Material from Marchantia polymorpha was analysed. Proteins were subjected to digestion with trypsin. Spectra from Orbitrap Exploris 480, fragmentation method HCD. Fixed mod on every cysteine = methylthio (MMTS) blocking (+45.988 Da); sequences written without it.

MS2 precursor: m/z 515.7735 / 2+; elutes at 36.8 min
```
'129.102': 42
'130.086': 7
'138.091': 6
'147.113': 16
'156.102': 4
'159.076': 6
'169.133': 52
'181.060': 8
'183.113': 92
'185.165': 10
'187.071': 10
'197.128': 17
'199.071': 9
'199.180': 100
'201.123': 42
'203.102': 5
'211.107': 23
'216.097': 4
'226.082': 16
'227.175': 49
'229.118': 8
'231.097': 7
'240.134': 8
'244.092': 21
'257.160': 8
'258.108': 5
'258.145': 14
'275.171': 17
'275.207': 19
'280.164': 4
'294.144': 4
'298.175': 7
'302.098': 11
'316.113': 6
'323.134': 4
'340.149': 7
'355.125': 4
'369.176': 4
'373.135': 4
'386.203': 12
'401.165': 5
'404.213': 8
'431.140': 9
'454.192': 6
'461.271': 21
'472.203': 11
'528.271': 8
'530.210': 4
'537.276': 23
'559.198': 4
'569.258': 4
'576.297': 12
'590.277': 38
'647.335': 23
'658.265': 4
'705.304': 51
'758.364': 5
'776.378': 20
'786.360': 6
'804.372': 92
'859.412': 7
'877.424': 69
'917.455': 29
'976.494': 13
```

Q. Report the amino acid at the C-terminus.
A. That is lysine (K).

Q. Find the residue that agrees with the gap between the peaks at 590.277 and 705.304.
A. Observed difference: 115.027. Matching residue: aspartate (D). Residue mass: 115.027.

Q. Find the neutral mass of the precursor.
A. By the relation M = (m/z − 1.00728) × 2, M is 1029.532 Da.

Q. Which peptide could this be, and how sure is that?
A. ILVDGEEQK
Confidence: near certain, 99%

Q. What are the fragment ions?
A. 199.180 (a2); 804.372 (y7); 705.304 (y6); 227.175 (b2); 129.102 (y1-H2O); 590.277 (y5); 917.455 (y8); 275.171 (y2); 147.113 (y1); 258.145 (y2-NH3); 386.203 (y3-H2O); 302.098 (int(DGE)); 431.140 (int(DGEE)); 404.213 (y3); 257.160 (y2-H2O); 130.086 (y1-NH3); 316.113 (int(GEE)); 786.360 (y7-H2O); 401.165 (int(VDGE))

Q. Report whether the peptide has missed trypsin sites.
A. None present.